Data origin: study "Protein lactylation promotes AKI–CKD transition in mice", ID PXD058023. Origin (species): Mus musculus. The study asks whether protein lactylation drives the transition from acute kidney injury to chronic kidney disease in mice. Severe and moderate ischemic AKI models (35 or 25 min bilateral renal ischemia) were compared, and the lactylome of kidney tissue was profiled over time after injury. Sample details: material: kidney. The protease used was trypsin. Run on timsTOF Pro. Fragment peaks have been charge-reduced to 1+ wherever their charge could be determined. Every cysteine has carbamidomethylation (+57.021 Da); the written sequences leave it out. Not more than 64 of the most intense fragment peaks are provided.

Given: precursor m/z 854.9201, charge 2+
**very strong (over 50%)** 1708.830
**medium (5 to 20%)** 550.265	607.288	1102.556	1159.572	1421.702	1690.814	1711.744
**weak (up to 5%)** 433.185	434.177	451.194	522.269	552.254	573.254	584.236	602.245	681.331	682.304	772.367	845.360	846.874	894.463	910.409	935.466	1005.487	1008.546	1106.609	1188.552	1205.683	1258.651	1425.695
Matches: {"WTYVGPAGEK[hydroxyisobutyryl]NWSK": "long shot"}
Measured neutral mass: 1707.826 Da
Assignments:
1005.487 → y8+
1102.556 → y9+
1159.572 → y10+
1258.651 → y11+
1421.702 → y12+
451.194 → b3+
550.265 → b4+
607.288 → b5+
433.185 → b3-H2O+
522.269 → a4+
1708.830 → p+